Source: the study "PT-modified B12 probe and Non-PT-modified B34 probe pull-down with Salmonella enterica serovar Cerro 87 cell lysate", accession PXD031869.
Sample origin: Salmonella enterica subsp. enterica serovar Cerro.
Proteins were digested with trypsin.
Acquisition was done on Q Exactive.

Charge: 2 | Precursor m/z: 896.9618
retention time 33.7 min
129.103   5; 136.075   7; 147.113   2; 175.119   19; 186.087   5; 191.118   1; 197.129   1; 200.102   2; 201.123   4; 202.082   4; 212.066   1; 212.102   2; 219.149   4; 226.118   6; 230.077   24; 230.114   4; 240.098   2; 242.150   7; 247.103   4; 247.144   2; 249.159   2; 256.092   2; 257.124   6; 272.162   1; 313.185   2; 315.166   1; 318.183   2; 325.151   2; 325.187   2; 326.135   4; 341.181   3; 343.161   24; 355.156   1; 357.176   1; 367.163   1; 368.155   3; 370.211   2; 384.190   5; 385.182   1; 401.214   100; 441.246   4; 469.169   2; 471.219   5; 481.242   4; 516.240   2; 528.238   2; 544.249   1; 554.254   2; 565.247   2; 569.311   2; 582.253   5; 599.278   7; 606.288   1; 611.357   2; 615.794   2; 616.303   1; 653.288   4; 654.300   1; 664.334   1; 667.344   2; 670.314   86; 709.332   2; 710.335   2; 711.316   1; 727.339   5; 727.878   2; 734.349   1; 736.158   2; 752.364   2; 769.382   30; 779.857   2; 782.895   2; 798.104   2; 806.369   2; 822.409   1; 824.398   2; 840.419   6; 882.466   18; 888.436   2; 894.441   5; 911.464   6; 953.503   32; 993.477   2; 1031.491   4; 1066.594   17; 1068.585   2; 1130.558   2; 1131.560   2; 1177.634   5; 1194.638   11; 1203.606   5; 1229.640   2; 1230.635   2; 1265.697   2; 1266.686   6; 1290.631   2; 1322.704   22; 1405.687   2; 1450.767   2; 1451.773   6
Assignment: NDLQGAQLAIVPGDPER 99%
Modifications: none; Formula: C76H125N23O27; Theoretical neutral mass: 1791.9115 Da; Backbone bonds with an ion: 13 of 16; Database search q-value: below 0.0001; Observed mass: 1791.909 Da; Residues the ladder does not order: N1-D2, P12-G13, P15-E16
Annotated peaks: 175.12 y1, 186.09 int QG, 197.13 int VP, 200.10 int AQ, 202.08 a2, 212.07 b2-18, 230.08 b2, 242.15 int LQ, 257.12 int QGA, 313.19 int AQL, 315.17 a3, 325.15 b3-18, 326.14 b3-17, 343.16 b3, 357.18 int DLQ, 367.16 int PGDP, 384.19 y3-17, 385.18 int QGAQ, 401.21 y3, 471.22 b4, 516.24 y4, 528.24 b5, 582.25 b6-17, 599.28 b6, 653.29 y6-17, 670.31 y6, 709.33 b7-18, 727.34 b7, 769.38 y7, 822.41 b8-18, 840.42 b8, 882.47 y8, 911.46 b9, 953.50 y9, 1066.59 y10, 1194.64 y11, 1322.70 y13, 1450.77 y14